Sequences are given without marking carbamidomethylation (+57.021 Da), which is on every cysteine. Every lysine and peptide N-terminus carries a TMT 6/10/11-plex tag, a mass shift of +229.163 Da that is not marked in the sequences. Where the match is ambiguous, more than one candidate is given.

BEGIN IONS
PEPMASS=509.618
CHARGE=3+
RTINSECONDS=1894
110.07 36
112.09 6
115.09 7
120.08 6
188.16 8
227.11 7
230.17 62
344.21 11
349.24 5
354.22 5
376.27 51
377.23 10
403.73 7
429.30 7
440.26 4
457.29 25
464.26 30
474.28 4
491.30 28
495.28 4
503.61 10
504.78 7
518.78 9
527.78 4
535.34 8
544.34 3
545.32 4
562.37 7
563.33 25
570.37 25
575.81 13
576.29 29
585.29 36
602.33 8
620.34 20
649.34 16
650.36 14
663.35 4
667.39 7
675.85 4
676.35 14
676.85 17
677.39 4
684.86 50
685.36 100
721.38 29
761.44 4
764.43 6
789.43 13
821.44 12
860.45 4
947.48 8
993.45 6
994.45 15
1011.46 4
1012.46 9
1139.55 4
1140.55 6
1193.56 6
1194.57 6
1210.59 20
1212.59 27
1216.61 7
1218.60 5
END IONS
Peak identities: y1 = 376.27; y2 = 491.30; y3 = 620.34; y4 = 721.38; y8^2 = 575.81; b1 = 377.23; b2 = 464.26; b3 = 563.33; b4 = 650.36; b5^2 = 403.73; b7^2 = 518.78; b8^2 = 576.29; y3-H2O = 602.33; y5-NH3 = 860.45; y6-NH3 = 947.48; b3-H2O = 545.32; b5-NH3 = 789.43; a1 = 349.24; a3 = 535.34; prec-H2O^3 = 503.61; imm. R-NH3 = 112.09; imm. F = 120.08; whole tag = 230.17
Candidates, best first:
1. FSVSRTEDK (0.99)
Backbone bonds with an ion: 8 of 8
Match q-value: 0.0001
Protein: Serine/threonine-protein kinase WNK1 (Wnk1, P83741)
Location: 1953-1961
Protein's organism: Mus musculus
Precursor neutral mass: 1525.832 Da
Further peaks fit a co-eluting peptide: NIIHGSDSVK (3+, m/z 509.96): b2 = 457.29; y3 = 562.37; b3 = 570.37; y4 = 677.39; y6 = 821.44

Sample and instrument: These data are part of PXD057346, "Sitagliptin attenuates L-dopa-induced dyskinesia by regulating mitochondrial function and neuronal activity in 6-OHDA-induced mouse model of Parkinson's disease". Sample: Mus musculus. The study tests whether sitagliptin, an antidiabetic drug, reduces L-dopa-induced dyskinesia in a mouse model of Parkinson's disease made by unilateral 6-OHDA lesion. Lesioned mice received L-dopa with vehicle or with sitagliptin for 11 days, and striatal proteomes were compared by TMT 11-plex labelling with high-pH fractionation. Sample details: run type: fraction series; material: striatum; mixed conditions: vehicle + L-dopa and sitagliptin + L-dopa; fraction: fraction 01. Enzyme: trypsin. Acquisition details: instrument Orbitrap Exploris 240, fragmentation HCD.